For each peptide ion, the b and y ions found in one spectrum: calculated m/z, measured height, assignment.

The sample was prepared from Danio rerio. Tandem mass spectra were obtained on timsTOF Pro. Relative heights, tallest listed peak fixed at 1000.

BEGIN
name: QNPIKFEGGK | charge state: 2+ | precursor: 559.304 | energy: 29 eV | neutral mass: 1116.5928
ProductMz, RelativeIntensity, Ion
243.109, 204, b2
261.156, 372, y3
390.198, 591, y4
453.246, 431, b4
537.267, 643, y5
665.362, 562, y6
778.446, 285, y7
875.499, 1000, y8
971.495, 197, b9
989.541, 73, y9
END

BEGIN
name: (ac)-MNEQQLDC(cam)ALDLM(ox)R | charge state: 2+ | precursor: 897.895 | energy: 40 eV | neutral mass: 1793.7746
ProductMz, RelativeIntensity, Ion
288.101, 600, b2
322.154, 847, y2
417.144, 482, b3
435.238, 541, y3
545.202, 388, b4
550.265, 1000, y4
663.349, 376, y5
673.261, 247, b5
734.387, 541, y6
786.345, 106, b6
894.417, 659, y7
901.372, 247, b7
1009.444, 294, y8
1061.403, 129, b8
1122.528, 106, y9
1250.587, 376, y10
END

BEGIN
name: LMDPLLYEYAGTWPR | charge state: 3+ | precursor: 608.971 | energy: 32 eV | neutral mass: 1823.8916
ProductMz, RelativeIntensity, Ion
272.172, 663, y2
360.159, 590, b3
457.212, 1000, b4
458.251, 277, y3
559.299, 626, y4
570.296, 313, b5
616.320, 578, y5
683.380, 313, b6
687.357, 494, y6
733.377, 542, y12^2
790.891, 542, y13^2
846.443, 374, b7
850.421, 518, y7
979.463, 385, y8
1138.549, 120, b9
1142.526, 446, y9
END

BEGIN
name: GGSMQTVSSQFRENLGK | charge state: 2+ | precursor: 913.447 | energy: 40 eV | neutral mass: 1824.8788
ProductMz, RelativeIntensity, Ion
317.218, 410, y3
333.123, 721, b4
431.261, 688, y4
461.181, 312, b5
560.304, 803, y5
562.229, 164, b6
661.297, 1000, b7
716.405, 656, y6
748.329, 902, b8
835.361, 164, b9
863.473, 148, y7
991.532, 295, y8
1078.564, 574, y9
1165.596, 721, y10
1264.664, 295, y11
1365.712, 574, y12
1395.632, 148, b13
END

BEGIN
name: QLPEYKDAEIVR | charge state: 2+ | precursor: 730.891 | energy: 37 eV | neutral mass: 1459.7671
ProductMz, RelativeIntensity, Ion
242.150, 862, b2
274.187, 207, y2
339.203, 155, b3
387.271, 448, y3
468.245, 759, b4
516.314, 845, y4
587.351, 1000, y5
631.309, 707, b5
702.378, 345, y6
759.404, 414, b6
830.473, 345, y7
993.536, 172, y8
1122.579, 328, y9
1187.594, 190, b10
1219.632, 362, y10
END

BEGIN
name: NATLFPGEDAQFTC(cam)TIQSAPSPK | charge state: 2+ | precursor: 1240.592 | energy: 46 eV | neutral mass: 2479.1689
ProductMz, RelativeIntensity, Ion
244.166, 171, y2
287.135, 343, b3
400.219, 829, b4
428.250, 1000, y4
499.287, 357, y5
547.287, 329, b5
586.320, 343, y6
644.340, 486, b6
701.362, 600, b7
714.378, 329, y7
830.404, 314, b8
945.431, 400, b9
1650.779, 271, y15
END

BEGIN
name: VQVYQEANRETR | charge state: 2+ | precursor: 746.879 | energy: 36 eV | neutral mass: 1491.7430
ProductMz, RelativeIntensity, Ion
276.167, 423, y2
327.203, 481, b3
405.209, 106, y3
490.266, 346, b4
561.310, 510, y4
618.325, 96, b5
675.353, 596, y5
746.390, 202, y6
747.367, 1000, b6
818.404, 452, b7
1217.591, 87, b10
1265.623, 106, y10
1318.639, 106, b11
END

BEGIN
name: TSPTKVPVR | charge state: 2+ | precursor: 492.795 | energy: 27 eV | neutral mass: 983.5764
ProductMz, RelativeIntensity, Ion
274.187, 176, y2
286.140, 139, b3
371.240, 885, y3
470.309, 861, y4
598.404, 909, y5
614.351, 485, b6
699.451, 727, y6
796.504, 1000, y7
END

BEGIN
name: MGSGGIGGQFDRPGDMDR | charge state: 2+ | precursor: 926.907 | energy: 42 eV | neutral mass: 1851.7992
ProductMz, RelativeIntensity, Ion
290.146, 518, y2
390.144, 253, b5
421.186, 578, y3
503.228, 120, b6
536.213, 265, y4
560.250, 108, b7
593.235, 133, y5
690.288, 530, y6
745.330, 313, b9
846.389, 1000, y7
1007.425, 542, b11
1163.526, 361, b12
1432.627, 120, b15
END

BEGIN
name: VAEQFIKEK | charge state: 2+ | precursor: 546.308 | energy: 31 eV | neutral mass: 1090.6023
ProductMz, RelativeIntensity, Ion
276.155, 642, y2
300.155, 264, b3
404.250, 931, y3
428.214, 365, b4
517.334, 566, y4
575.282, 277, b5
664.403, 1000, y5
688.366, 126, b6
792.461, 409, y6
816.461, 824, b7
921.504, 780, y7
945.504, 296, b8
992.541, 390, y8
END

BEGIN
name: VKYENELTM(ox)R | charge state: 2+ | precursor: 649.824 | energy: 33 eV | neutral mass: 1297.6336
ProductMz, RelativeIntensity, Ion
228.171, 253, b2
322.154, 226, y2
391.234, 618, b3
423.202, 371, y3
520.277, 349, b4
536.286, 387, y4
634.320, 333, b5
665.329, 564, y5
763.362, 199, b6
779.372, 1000, y6
876.446, 151, b7
908.414, 360, y7
977.494, 188, b8
1071.478, 780, y8
1199.573, 199, y9
END

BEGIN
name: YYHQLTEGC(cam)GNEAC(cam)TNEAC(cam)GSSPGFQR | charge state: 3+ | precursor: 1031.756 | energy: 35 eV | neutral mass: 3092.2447
ProductMz, RelativeIntensity, Ion
604.320, 686, y5
655.283, 980, y12^2
691.352, 177, y6
806.383, 647, b6
821.341, 373, y15^2
835.406, 921, y8
885.862, 1000, y16^2
995.436, 510, y9
1014.397, 549, b17^2
1051.410, 431, y19^2
1079.920, 686, y20^2
1129.930, 431, b19^2
1152.478, 431, b9
END